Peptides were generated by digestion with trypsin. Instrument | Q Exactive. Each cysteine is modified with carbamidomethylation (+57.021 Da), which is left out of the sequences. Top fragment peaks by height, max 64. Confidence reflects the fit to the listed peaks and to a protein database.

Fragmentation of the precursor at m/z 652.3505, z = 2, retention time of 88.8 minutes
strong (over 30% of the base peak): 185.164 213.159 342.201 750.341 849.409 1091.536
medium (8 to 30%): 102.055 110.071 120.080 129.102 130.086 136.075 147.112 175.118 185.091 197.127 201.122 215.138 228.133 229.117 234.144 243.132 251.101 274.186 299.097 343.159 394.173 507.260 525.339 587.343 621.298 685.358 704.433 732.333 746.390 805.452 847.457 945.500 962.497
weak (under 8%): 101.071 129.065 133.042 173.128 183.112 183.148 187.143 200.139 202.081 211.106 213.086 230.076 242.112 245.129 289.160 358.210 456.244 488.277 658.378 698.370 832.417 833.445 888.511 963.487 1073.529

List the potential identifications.
LVEIVENLCSK - 99%

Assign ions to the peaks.
102.055 imm. E, 129.102 y1-H2O, 130.086 y1-NH3, 133.042 imm. C(cam), 147.112 y1, 185.164 a2, 200.139 internal NL-CO, 201.122 internal VE-CO, 211.106 internal VE-H2O, 213.159 b2, 215.138 internal EI-CO, 228.133 internal NL, 229.117 internal VE, 234.144 y2, 243.132 internal EI, 342.201 b3, 343.159 internal VEN, 394.173 y3, 456.244 internal IVEN, 507.260 y4, 621.298 y5, 732.333 y6-H2O, 750.341 y6, 849.409 y7, 962.497 y8, 1073.529 y9-H2O, 1091.536 y9

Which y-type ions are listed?
y1, y2, y3, y4, y5, y6, y7, y8 and y9.